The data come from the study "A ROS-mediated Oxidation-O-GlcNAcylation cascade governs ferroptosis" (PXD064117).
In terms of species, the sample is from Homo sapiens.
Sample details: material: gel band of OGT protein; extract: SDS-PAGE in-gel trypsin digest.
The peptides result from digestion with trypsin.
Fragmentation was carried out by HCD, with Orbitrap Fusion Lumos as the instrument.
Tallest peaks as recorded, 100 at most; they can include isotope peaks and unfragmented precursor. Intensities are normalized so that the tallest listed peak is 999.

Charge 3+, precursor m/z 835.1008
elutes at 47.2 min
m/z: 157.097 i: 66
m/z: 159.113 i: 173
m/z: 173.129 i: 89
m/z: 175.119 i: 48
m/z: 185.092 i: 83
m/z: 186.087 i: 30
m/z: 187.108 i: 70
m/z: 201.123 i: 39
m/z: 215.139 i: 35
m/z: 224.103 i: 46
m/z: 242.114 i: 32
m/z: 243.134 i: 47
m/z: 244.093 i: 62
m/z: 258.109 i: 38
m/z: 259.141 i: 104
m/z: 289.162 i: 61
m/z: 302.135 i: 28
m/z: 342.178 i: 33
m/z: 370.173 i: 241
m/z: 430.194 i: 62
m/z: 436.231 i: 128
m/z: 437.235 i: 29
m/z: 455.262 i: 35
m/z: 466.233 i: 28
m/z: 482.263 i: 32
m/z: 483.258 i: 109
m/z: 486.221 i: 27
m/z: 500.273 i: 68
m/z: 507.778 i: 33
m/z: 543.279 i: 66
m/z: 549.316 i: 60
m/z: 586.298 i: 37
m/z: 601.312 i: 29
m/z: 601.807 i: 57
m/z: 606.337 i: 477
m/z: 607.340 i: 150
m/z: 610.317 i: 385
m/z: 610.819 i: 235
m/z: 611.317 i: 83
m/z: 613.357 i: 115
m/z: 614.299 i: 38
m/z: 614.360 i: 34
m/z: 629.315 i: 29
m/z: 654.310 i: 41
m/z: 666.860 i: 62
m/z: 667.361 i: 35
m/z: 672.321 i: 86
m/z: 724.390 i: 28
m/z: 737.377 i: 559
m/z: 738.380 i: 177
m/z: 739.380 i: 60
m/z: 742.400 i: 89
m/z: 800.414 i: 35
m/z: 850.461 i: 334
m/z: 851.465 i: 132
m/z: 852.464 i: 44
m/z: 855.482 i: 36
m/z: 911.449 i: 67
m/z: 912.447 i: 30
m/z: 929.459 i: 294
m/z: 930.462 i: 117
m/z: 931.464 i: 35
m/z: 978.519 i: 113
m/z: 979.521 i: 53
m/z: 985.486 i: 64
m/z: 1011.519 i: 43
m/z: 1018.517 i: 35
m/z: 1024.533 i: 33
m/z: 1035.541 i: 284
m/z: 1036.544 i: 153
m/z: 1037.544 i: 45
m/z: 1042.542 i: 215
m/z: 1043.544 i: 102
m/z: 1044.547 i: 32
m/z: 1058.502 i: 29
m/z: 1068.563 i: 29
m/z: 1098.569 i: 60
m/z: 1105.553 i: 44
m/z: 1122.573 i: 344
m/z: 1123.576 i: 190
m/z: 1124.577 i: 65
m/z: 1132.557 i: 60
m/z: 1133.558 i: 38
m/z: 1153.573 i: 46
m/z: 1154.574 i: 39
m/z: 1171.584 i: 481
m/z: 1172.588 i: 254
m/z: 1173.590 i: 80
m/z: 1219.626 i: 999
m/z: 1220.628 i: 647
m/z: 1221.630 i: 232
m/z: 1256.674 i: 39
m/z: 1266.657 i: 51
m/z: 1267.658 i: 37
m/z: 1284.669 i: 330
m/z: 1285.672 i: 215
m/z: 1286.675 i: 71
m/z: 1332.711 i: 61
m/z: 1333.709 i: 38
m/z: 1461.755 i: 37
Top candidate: SVDQLEKEIELPSGQLMGLFNR
Estimated confidence: very strong
Other contenders: nothing close
Modified residues: none
Molecular formula: C109H179N29O36S
Calculated mass: 2502.2788 Da
Backbone bonds with an ion: 20 of 21
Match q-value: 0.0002
Species: Homo sapiens
Order not fixed by the main ion series: S1-V2
Fragment ions: y11 at 1219.626, y11 iso1 at 1220.628, y6 at 737.377, b10 at 1171.584, y5 at 606.337, y11++ at 610.317, y10 at 1122.573, y7 at 850.461, b11 at 1284.669, b8 at 929.459, y9 at 1035.541, b10 iso1 at 1172.588, internal PSGQ at 370.173, y11++ iso1 at 610.819, y11 iso2 at 1221.630, b9 at 1042.542, b11 iso1 at 1285.672, y10 iso1 at 1123.576, y6 iso1 at 738.380, a2 at 159.113, y9 iso1 at 1036.544, y5 iso1 at 607.340, y7 iso1 at 851.465, y3 at 436.231, b8 iso1 at 930.462, y8 at 978.519, internal PSGQL at 483.258, b9 iso1 at 1043.544, b6 at 672.321, internal PS at 185.092, y11++ iso2 at 611.317, b10 iso2 at 1173.590, b11 iso2 at 1286.675, b2 at 187.108, internal LEKE at 500.273, b8-H2O at 911.449, internal PS-CO at 157.097, b5 at 543.279, y10 iso2 at 1124.577, y12++ at 666.860, internal DQ at 244.093, b4 at 430.194, y12 at 1332.711, y2 at 289.162, y4 at 549.316, y6 iso2 at 739.380, y11-NH3++ at 601.807, y8 iso1 at 979.521, b11-H2O at 1266.657, y1 at 175.119, internal LE at 243.134, b10-H2O at 1153.573, internal PSG-H2O at 224.103, y9 iso2 at 1037.544, y7 iso2 at 852.464, y10-NH3 at 1105.553, b6-H2O at 654.310, b10-H2O iso1 at 1154.574, a11 at 1256.674, y12 iso1 at 1333.709, internal PSGQLM at 614.299, b10++ at 586.298, y13 at 1461.755, b11-H2O iso1 at 1267.658, b7 at 800.414, y9-NH3 at 1018.517, internal LE-CO at 215.139, b8 iso2 at 931.464, y12++ iso1 at 667.361, b9-H2O at 1024.533, internal PSG at 242.114, b9 iso2 at 1044.547, b8-H2O iso1 at 912.447, internal GQ at 186.087, y11-H2O++ at 601.312, y3 iso1 at 437.235, b3 at 302.135, internal DQLE at 486.221